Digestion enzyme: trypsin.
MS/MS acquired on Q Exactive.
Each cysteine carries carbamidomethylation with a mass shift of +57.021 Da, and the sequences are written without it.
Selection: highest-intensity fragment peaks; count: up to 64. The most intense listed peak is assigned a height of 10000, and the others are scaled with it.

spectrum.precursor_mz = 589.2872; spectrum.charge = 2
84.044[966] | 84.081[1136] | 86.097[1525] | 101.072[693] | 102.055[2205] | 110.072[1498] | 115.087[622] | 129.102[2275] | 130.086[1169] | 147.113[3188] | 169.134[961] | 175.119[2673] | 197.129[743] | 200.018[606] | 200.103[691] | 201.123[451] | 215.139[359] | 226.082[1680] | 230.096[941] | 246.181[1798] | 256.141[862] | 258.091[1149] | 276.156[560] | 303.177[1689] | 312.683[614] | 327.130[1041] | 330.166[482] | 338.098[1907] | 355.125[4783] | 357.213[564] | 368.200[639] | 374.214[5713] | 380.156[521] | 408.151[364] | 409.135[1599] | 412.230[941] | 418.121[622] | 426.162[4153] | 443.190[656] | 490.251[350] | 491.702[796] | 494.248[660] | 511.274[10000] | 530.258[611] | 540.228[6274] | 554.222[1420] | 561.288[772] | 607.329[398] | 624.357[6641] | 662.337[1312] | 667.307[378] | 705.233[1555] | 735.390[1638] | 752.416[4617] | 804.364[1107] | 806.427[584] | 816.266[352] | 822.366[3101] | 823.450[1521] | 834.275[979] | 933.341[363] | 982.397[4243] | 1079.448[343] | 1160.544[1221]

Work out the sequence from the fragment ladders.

Converting the precursor at m/z 589.2872 (2+) to neutral mass gives 1176.560 Da.

y series, C-terminal end first, starting from the mass of water plus a proton (19.018):
y1 175.119: +156.101 = R
y2 303.177: +128.058 = Q
y3 374.214: +71.037 = A
y4 511.274: +137.060 = H
y5 624.357: +113.083 = L/I
y6 752.416: +128.059 = Q
y7 823.450: +71.034 = A
From the end of the y ladder to the whole peptide (MH+): 354.12 = a stretch that the mass alone does not identify

For the b series, read from the N-terminus and start from a proton (1.007):
b 226.082: +225.075 = a stretch that the mass alone does not identify
b 355.125: +129.043 = E
b 426.162: +71.037 = A
b 554.222: +128.060 = Q
b 667.307: +113.085 = L/I
b 804.364: +137.057 = H
What is left from the last b ion to MH+ less water: 355.19 = a stretch that the mass alone does not identify

Result: {225.075}EAQLHAQR, incomplete where a mass is shown. Read L as L or I.

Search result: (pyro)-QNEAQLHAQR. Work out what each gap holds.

225.075 = (pyro)-QN (calculated 225.075)
Whole peptide: calculated 1176.564 Da, measured 1176.560.

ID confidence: secure, 99%
Interpreted peaks:
- y4, 511.274
- y5, 624.357
- y3, 374.214
- b3, 355.125
- y6, 752.416
- b4, 426.162
- y1, 175.119
- Imm-E, 102.055
- b3-NH3, 338.098
- y2, 303.177
- b2, 226.082
- y6-NH3, 735.390
- b4-NH3, 409.135
- Imm-L/I, 86.097
- y7, 823.450
- Imm-H, 110.072
- b5, 554.222
- b7, 804.364
- a3, 327.130
- a1, 84.044
- y7++, 412.230
- Imm-Q, 101.072
- int(AQ), 200.103
- y4-NH3, 494.248
- int(NEAQ), 443.190
- y6-NH3++, 368.200
- y5++, 312.683
- y7-NH3, 806.427
- y5-NH3, 607.329
- b6, 667.307
- b4-H2O, 408.151
Likely interfering peptide: VPCCTADEVK (2+, m/z 589.76): y1 147.113, b2 197.129, y2 246.181, y4 490.251, y5 561.288, y6 662.337, y7 822.366, b8 933.341, y8 982.397, y9 1079.448